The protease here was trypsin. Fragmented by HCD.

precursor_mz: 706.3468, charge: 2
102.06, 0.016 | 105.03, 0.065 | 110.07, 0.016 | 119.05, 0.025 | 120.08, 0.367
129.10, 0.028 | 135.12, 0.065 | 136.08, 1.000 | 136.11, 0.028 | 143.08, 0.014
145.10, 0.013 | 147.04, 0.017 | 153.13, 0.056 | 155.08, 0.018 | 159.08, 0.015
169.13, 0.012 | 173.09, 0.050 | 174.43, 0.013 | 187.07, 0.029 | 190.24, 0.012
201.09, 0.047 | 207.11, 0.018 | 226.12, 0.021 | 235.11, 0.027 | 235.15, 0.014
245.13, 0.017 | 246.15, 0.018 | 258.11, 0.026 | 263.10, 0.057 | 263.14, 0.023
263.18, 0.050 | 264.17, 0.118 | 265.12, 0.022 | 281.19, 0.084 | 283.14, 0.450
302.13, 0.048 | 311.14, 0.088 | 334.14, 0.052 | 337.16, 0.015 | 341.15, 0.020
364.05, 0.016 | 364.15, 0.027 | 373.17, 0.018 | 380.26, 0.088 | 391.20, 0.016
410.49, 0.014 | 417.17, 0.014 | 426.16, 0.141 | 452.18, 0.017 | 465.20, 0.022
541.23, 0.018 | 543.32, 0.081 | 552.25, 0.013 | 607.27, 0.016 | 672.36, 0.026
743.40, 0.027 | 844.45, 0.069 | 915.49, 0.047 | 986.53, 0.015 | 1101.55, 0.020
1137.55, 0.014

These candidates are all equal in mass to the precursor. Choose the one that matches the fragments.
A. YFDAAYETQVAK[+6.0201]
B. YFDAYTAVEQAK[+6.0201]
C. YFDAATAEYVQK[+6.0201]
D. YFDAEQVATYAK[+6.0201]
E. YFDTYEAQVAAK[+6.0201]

C (YFDAATAEYVQK[+6.0201]).

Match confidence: confident, 99%
Fragment ions: 153.13 [y1]; 281.19 [y2]; 380.26 [y3]; 543.32 [y4]; 672.36 [y5]; 743.40 [y6]; 844.45 [y7]; 915.49 [y8]; 986.53 [y9]; 1101.55 [y10]; 311.14 [b2]; 426.16 [b3]; 135.12 [y1-H2O]; 136.11 [y1-NH3]; 263.18 [y2-H2O]; 264.17 [y2-NH3]; 283.14 [a2]; 143.08 [internal AA]; 145.10 [internal AT-CO]; 155.08 [internal AT-H2O]; 159.08 [internal DA-CO]; 173.09 [internal AT]; 187.07 [internal DA]; 201.09 [internal AE]; 235.11 [internal FD-CO]; 235.15 [internal YV-CO]; 258.11 [internal DAA]; 263.10 [internal FD]; 263.14 [internal YV]; 302.13 [internal TAE]; 334.14 [internal FDA]; 364.15 [internal AEY]; 373.17 [internal ATAE]; 391.20 [internal YVQ]; 102.06 [imm E]; 120.08 [imm F]; 136.08 [imm Y]